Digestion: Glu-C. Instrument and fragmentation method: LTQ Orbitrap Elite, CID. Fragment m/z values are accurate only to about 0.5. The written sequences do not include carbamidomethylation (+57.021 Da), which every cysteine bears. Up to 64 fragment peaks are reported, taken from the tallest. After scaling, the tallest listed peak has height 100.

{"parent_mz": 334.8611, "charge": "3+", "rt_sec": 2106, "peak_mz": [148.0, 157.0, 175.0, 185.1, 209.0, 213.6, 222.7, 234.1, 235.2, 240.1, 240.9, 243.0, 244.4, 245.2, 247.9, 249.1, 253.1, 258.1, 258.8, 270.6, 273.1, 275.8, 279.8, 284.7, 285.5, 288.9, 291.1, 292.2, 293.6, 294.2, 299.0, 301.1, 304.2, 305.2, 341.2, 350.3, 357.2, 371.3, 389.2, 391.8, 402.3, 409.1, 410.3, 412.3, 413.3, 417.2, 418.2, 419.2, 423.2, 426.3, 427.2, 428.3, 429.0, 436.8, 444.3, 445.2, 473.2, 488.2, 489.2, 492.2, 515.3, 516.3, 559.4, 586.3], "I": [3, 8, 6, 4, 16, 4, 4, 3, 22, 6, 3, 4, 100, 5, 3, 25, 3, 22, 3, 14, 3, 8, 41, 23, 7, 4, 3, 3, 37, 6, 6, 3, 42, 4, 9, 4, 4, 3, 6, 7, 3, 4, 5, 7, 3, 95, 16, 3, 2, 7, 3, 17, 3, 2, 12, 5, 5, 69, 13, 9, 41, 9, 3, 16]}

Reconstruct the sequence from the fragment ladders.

Precursor at m/z 334.8611 and 3+, hence neutral mass 1001.561 Da.

In the y series, reading runs from the C-terminus and begins at water plus a proton (19.018):
y1 148.0: +129.0 = E
y2 304.2: +156.2 = R
y3 417.2: +113.0 = L/I
y4 488.2: +71.0 = A
y5 559.4: +71.2 = A
Mass difference, last y ion to MH+: 443.2 = an open gap

For the b series, read from the N-terminus and start from a proton (1.007):
b(n) 357.2: +356.2 = an open gap
b(n) 444.3: +87.1 = S
b(n) 515.3: +71.0 = A
b(n) 586.3: +71.0 = A
MH+ minus water minus the last b ion: 398.3 = an open gap

Result: [gap 356.2]SAALRE, incomplete where a mass is shown. L = Leu or Ile.

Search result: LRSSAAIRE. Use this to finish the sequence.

LRS weighs 356.217, for the gap of 356.2.
Whole peptide: calculated 1001.562 Da, measured 1001.561.

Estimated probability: 99%
Peak labels: {"148.0": "y1", "244.4": "y4^2", "249.1": "b5-18^2", "258.1": "b5^2", "284.7": "b6-18^2", "293.6": "b6^2", "304.2": "y2", "341.2": "b7-18^2", "357.2": "b3", "417.2": "y3", "418.2": "y3+i", "428.3": "b8^2", "444.3": "b4", "488.2": "y4", "489.2": "y4+i", "515.3": "b5", "516.3": "b5+i", "559.4": "y5", "586.3": "b6"}